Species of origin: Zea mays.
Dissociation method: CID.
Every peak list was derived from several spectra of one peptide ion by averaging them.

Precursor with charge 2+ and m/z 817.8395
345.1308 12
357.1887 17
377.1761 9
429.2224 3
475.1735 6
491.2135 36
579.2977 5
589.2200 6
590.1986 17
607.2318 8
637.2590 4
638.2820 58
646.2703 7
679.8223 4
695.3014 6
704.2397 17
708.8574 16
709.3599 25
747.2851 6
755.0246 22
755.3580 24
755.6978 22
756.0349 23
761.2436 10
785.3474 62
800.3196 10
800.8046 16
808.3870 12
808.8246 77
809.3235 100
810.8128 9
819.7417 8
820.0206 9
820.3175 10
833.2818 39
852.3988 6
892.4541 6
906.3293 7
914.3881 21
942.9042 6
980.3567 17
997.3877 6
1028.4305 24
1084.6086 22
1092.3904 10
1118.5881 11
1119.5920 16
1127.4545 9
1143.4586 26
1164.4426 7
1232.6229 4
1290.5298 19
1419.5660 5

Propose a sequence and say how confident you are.
QSEFDNEFFNSDR
Certainty: high, 99%

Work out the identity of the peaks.
345.1308	b(3)+
377.1761	y(3)+
475.1735	b(4)-NH3+
491.2135	y(4)+
589.2200	b(5)-H2O+
590.1986	b(5)-NH3+
607.2318	b(5)+
637.2590	y(10)-NH3++
638.2820	y(5)+
704.2397	b(6)-NH3+
785.3474	y(6)+
808.8246	parent-H2O++
809.3235	parent-NH3++
833.2818	b(7)-NH3+
914.3881	y(7)+
980.3567	b(8)-NH3+
997.3877	b(8)+
1028.4305	y(8)+
1143.4586	y(9)+
1290.5298	y(10)+
1419.5660	y(11)+

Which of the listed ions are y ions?
y3, y4, y5, y6, y7, y8, y9, y10 and y11.

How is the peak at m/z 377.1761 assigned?
The ion at m/z 377.1761 is y(3)+, corresponding to the last 3 residues (SDR), charge 1+.